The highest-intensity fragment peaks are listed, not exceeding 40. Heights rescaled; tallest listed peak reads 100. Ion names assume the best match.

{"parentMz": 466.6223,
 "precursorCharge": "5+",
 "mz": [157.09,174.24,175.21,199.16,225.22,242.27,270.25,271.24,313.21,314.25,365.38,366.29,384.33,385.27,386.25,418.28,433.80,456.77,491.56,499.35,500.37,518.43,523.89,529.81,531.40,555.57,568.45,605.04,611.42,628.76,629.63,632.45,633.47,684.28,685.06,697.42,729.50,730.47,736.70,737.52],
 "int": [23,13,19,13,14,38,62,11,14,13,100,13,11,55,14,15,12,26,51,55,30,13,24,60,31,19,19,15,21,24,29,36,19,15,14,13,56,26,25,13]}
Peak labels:
mz,ion
175.21,y(1)
242.27,a(2)
270.25,b(2)
365.38,y(6)(2+)
385.27,b(3)
386.25,b(3) M+1
418.28,y(3)
433.80,y(7)(2+)
491.56,y(12)(3+) or y(8)(2+)
531.40,y(4)
555.57,y(9)(2+)
632.45,y(5)
633.47,y(5) M+1
729.50,y(6)
730.47,y(6) M+1
736.70,y(12)(2+)
Candidate sequences: {"RIN[+0.9840]N[+0.9840]EDNSQFKDHPTLNER": "long shot", "RINN[+0.9840]EDN[+0.9840]SQFKDHPTLNER": "long shot", "RINNEDN[+0.9840]SQ[+0.9840]FKDHPTLNER": "long shot", "RINN[+0.9840]EDNSQ[+0.9840]FKDHPTLNER": "long shot"}
The doubt is over which residue is modified.

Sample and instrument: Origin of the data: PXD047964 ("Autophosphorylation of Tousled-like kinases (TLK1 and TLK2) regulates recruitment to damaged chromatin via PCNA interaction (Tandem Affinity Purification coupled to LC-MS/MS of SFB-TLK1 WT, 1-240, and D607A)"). Origin (species): Homo sapiens. Proteolytic enzyme: trypsin. Mass spectrometer: Orbitrap Fusion Lumos. The fragment scans are low resolution (about ±0.5 m/z).